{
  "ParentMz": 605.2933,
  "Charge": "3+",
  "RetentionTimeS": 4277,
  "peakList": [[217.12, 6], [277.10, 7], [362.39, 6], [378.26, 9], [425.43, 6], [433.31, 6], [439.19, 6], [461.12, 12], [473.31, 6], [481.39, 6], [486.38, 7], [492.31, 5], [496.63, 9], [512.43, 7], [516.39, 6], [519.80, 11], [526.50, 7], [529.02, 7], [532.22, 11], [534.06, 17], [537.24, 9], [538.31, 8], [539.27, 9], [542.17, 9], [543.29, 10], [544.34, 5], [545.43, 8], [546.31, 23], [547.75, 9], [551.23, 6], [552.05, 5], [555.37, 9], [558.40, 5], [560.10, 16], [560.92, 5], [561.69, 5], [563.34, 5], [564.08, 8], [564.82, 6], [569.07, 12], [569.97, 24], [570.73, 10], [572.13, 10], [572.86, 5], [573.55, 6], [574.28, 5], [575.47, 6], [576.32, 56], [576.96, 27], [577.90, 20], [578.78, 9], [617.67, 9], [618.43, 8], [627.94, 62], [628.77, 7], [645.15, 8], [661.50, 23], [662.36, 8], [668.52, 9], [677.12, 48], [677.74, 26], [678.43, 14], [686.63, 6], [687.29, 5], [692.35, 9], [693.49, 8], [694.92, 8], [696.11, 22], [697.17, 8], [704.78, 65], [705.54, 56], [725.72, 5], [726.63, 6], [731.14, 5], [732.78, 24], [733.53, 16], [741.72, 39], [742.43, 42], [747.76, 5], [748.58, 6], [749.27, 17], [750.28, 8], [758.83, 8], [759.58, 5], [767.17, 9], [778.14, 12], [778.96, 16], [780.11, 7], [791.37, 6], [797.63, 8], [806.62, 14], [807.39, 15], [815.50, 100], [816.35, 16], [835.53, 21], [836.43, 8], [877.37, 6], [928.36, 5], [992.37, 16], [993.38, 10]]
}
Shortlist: no confident match

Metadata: Origin (species): Homo sapiens. Experimental condition: strain: RPE-1; material: cell lysate; extract: GFP nanotrap immunoprecipitation; silac channels: GFP (light), GFP-SNX3 (medium), GFP-SNX12 (heavy). For digestion, trypsin was used. Peptides were fragmented with CID and the spectra were recorded on LTQ Orbitrap Velos. Fragment m/z values are accurate only to about 0.5.